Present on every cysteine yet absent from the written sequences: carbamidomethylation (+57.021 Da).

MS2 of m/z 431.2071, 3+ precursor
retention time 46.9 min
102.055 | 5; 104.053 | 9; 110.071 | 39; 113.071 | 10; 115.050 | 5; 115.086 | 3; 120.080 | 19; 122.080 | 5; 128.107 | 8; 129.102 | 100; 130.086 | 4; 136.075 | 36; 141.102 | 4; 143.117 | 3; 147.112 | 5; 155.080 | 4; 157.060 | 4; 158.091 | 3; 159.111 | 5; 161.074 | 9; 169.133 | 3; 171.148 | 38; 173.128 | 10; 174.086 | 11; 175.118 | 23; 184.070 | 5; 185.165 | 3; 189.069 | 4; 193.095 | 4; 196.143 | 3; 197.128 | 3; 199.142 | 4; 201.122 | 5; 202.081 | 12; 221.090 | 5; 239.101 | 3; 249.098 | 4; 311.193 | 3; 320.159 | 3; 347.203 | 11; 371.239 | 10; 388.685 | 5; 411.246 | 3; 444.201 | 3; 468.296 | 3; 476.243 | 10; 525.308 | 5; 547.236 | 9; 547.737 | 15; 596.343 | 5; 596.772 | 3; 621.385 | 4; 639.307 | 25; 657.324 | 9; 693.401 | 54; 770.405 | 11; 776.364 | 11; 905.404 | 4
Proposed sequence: VVGMEHYETAR - confident
PTMs: none
Theoretical neutral mass: 1290.6027 Da
Bond coverage: 8 of 10
Measured neutral mass: 1290.599 Da
Identified fragments: 175.118 [y1]; 347.203 [y3]; 476.243 [y4]; 639.307 [y5]; 320.159 [y5++]; 776.364 [y6]; 388.685 [y6++]; 905.404 [y7]; 547.236 [y9++]; 596.772 [y10++]; 199.142 [b2]; 158.091 [y1-NH3]; 444.201 [y7-H2O++]; 171.148 [a2]; 102.055 [E immonium]; 104.053 [M immonium]; 110.071 [H immonium]; 136.075 [Y immonium]

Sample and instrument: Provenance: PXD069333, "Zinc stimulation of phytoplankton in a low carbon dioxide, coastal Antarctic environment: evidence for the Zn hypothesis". Cleaved with trypsin. Note that the instrument was Orbitrap Fusion.